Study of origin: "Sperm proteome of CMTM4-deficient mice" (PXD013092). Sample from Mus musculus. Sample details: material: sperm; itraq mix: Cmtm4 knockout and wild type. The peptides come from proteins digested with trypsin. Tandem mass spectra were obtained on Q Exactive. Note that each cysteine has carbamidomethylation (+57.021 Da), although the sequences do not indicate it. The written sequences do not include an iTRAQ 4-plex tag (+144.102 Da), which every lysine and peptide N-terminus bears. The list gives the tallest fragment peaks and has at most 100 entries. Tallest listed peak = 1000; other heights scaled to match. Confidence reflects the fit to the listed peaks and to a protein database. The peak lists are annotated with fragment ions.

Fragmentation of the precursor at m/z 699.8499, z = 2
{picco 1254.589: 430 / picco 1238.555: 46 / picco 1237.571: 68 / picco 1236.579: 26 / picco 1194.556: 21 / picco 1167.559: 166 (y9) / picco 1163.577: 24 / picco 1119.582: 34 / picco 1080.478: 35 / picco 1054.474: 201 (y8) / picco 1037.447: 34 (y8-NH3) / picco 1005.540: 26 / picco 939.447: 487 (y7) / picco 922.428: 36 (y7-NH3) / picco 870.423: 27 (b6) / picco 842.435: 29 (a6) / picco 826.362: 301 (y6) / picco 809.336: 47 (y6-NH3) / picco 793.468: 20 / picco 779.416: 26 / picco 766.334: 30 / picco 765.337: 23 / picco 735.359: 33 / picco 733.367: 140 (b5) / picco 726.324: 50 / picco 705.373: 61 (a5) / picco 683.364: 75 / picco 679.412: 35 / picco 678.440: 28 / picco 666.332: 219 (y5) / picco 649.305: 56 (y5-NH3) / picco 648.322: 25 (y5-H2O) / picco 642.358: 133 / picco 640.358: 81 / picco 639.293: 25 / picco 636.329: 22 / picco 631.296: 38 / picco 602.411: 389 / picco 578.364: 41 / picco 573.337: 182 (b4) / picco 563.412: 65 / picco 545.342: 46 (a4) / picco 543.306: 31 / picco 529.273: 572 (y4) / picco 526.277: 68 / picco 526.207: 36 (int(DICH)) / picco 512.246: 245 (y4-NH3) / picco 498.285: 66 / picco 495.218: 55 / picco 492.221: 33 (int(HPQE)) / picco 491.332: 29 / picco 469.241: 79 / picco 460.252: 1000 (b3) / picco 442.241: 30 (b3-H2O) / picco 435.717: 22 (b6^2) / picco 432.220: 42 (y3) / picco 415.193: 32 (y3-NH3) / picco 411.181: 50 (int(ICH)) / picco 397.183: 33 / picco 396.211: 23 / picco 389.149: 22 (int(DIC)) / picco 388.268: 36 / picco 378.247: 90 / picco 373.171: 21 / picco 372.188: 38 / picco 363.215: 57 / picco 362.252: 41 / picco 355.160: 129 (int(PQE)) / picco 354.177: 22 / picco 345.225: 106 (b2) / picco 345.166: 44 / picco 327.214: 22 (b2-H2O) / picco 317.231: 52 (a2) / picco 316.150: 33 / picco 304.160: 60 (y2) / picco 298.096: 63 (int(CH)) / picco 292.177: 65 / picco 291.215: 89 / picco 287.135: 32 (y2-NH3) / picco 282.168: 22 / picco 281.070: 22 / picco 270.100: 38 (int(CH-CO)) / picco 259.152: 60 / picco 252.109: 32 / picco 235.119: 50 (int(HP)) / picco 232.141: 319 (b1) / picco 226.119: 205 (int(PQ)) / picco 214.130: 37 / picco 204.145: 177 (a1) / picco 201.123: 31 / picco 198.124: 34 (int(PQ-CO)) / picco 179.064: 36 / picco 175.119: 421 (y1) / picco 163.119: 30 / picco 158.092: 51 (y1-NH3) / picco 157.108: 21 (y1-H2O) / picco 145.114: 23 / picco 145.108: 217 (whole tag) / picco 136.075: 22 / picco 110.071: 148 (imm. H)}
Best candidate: SLDICHPQER, 99%
Chemical formula: C55[13C]3H95N18[15N]O19S
Theoretical neutral mass: 1397.6843 Da
Bond coverage: 9 of 9
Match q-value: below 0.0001
Residues the ladder does not order: none